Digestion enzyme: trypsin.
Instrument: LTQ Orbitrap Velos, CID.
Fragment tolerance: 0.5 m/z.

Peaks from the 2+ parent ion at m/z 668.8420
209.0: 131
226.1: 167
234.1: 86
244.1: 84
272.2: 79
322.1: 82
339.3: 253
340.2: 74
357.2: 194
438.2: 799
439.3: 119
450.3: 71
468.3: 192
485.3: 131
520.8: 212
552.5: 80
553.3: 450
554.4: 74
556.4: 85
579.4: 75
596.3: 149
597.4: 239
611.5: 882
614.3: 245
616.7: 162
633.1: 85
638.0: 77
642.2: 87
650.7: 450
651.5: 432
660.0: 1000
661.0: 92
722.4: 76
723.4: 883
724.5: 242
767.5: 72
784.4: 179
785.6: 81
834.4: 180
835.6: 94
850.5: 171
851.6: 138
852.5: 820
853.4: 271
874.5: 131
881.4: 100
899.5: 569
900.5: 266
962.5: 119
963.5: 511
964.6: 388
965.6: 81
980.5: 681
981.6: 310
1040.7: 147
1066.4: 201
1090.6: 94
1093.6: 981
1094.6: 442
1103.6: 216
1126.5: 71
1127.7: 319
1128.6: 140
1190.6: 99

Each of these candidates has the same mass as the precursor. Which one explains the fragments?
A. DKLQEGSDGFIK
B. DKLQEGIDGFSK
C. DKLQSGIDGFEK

The answer is DKLQEGIDGFSK, option B.

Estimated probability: 99%
Peak assignments:
| m/z | ion |
|---|---|
| 660.0 | prec-H2O^2 |
| 1093.6 | y10 |
| 723.4 | y7 |
| 611.5 | y11^2 |
| 852.5 | y8 |
| 438.2 | y4 |
| 980.5 | y9 |
| 899.5 | b8 |
| 963.5 | y9-NH3 |
| 553.3 | y5 |
| 1094.6 | y10+i |
| 964.6 | y9-NH3+i |
| 981.6 | y9+i |
| 853.4 | y8+i |
| 900.5 | b8+i |
| 339.3 | b3-H2O |
| 614.3 | b5 |
| 724.5 | y7+i |
| 597.4 | b5-NH3 |
| 1103.6 | b10 |
| 357.2 | b3 |
| 468.3 | b4-NH3 |
| 834.4 | y8-H2O |
| 784.4 | b7 |
| 226.1 | b2-H2O |
| 596.3 | b5-H2O |
| 485.3 | b4 |
| 439.3 | y4+i |
| 962.5 | y9-H2O |
| 881.4 | b8-H2O |
| 1190.6 | b11 |
| 835.6 | y8-H2O+i |
| 234.1 | y2 |
| 244.1 | b2 |
| 785.6 | b7+i |
| 552.5 | b10^2 |
| 554.4 | y5+i |
| 767.5 | b7-NH3 |
| 450.3 | b8^2 |